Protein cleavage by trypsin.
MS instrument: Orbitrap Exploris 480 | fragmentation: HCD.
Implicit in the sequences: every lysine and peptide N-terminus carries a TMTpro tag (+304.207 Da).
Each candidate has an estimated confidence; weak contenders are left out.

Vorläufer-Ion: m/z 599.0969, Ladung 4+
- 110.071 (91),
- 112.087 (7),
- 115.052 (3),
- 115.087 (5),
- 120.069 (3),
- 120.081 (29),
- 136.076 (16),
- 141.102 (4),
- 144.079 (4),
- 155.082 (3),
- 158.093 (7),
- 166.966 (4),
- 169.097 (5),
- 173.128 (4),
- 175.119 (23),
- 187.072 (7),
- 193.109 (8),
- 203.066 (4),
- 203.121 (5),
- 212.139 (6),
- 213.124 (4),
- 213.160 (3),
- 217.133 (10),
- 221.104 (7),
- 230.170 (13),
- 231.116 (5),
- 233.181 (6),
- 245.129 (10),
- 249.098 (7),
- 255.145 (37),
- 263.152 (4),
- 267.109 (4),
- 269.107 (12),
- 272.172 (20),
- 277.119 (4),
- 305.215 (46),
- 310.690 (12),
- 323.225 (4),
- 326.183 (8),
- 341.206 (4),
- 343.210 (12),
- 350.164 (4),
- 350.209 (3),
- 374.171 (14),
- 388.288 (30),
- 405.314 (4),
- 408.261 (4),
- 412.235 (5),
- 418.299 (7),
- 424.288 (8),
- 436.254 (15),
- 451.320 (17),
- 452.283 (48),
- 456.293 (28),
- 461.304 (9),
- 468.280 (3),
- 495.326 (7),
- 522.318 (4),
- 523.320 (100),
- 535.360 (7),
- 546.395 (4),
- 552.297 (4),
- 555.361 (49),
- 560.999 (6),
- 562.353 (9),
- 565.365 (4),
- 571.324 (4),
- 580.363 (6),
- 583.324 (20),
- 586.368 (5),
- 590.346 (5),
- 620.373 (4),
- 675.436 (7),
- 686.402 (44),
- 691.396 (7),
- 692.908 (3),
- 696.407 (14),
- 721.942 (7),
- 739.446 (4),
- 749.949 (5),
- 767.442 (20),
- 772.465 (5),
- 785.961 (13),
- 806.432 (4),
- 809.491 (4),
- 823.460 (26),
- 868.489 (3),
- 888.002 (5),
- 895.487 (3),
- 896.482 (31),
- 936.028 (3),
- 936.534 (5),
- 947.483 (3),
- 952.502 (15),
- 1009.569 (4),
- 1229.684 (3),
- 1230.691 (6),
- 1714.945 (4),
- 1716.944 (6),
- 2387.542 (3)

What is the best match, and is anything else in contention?
  FAPFEIKEHMVLAPR, 99%

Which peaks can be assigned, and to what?
110.071 imm. H; 112.087 imm. R-NH3; 120.081 imm. F; 141.102 internal-AP-CO; 158.093 y(1)-NH3; 169.097 internal-AP; 175.119 y(1); 203.121 internal-MV-CO; 213.160 internal-VL; 217.133 internal-PF-CO; 231.116 internal-MV; 245.129 internal-PF; 249.098 internal-EH-H2O; 255.145 y(2)-NH3; 267.109 internal-EH; 269.107 internal-HM; 272.172 y(2); 277.119 internal-FE; 305.215 tag ion; 326.183 y(3)-NH3; 343.210 y(3); 374.171 internal-PFE; 412.235 y(7)(2+); 424.288 a(1); 452.283 b(1); 456.293 y(4); 495.326 a(2); 523.320 b(2); 546.395 internal-IK; 555.361 y(5); 562.353 internal-KE; 620.373 b(3); 675.436 internal-EIK; 686.402 y(6); 692.908 y(9)(2+); 739.446 a(4); 767.442 b(4); 785.961 b(8)(2+); 806.432 y(7)-NH3; 823.460 y(7); 868.489 a(5); 896.482 b(5); 936.028 y(13)(2+); 936.534 y(13)(2+) isotope; 952.502 y(8); 1009.569 b(6)

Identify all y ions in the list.
y1, y2, y3, y4, y5, y6, y7, y8, y9 and y13.